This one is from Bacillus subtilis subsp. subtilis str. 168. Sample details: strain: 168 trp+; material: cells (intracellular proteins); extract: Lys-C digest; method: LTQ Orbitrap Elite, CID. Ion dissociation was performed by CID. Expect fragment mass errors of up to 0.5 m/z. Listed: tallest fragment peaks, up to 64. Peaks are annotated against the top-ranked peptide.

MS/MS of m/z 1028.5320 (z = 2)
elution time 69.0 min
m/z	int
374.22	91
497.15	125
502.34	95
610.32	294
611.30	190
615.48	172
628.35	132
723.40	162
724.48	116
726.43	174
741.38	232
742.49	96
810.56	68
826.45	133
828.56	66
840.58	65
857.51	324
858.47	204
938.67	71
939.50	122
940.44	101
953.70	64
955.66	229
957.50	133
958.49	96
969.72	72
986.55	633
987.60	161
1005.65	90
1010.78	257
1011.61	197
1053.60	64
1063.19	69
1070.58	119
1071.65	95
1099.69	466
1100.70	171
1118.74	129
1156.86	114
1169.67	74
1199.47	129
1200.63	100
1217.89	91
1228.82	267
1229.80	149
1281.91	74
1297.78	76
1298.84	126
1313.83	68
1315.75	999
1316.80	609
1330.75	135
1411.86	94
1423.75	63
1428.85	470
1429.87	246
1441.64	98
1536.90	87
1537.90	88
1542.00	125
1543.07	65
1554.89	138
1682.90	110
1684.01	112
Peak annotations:
374.22  y3 +NLK
502.34  y4 +Q
615.48  y5 +L
857.51  y7 +NQ
986.55  y8 +Q(deam)
1099.69  y9 +I
1228.82  y10 +E
1315.75  y11 +S
1428.85  y12 +I
1542.00  y13 +I
628.35  b6
741.38  b7 +I
828.56  b8 +S
957.50  b9 +E
1070.58  b10 +I
1313.83  b12 +Q(deam)N
1441.64  b13 +Q
1554.89  b14 +L
1682.90  b15 +Q
726.43  y6-NH3
840.58  y7-NH3
1297.78  y11-H2O
1411.86  y12-NH3
610.32  b6-H2O
723.40  b7-H2O
810.56  b8-H2O
939.50  b9-H2O
1053.60  b10-NH3
1423.75  b13-H2O
1536.90  b14-H2O
742.49  b7 13C
858.47  y7 13C
958.49  b9 13C
987.60  y8 13C
1071.65  b10 13C
1100.70  y9 13C
1229.80  y10 13C
1316.80  y11 13C
1429.87  y12 13C
1537.90  b14-H2O 13C
1543.07  y13 13C
1684.01  b15 13C
Putative peptide: EGAEQIISEIQ(deam)NQLQNLK
Confidence: probable
Alternatives: EGAEQIISEIQN(deam)QLQNLK [unlikely]
The doubt is over which residue is modified.
Elemental formula: C87H146N24O33
Mass error: +0.5 ppm
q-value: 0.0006
Taxon: Bacillus subtilis
Residues whose order the peaks leave open: E1-Q5, N16-K18